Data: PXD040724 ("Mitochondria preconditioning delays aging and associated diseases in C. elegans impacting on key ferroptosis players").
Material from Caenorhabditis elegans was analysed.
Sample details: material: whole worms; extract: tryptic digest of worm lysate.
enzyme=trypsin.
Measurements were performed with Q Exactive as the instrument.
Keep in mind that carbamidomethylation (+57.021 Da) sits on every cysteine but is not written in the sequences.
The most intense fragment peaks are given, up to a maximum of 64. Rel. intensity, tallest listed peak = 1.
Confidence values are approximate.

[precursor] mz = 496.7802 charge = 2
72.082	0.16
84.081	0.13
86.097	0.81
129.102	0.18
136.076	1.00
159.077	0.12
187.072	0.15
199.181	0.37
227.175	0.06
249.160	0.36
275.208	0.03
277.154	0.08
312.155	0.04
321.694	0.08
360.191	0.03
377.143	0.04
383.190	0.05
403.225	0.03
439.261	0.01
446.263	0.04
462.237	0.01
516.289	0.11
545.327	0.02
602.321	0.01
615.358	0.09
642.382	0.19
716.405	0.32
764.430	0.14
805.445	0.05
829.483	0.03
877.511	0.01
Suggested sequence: YLTVNINR
Assignment confidence: 0.99
Share of listed intensity explained: 63%
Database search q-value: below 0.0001
Matched peaks: 72.08 [V immonium] | 86.10 [L/I immonium] | 136.08 [Y immonium] | 249.16 [a2] | 277.15 [b2] | 360.19 [b3-18] | 516.29 [y4] | 615.36 [y5] | 716.41 [y6] | 829.48 [y7]
Apparently also in the isolation window: GEYPVDALK (2+), giving 187.07 [b2] | 446.26 [y4] | 545.33 [y5] | 642.38 [y6] | 805.45 [y7]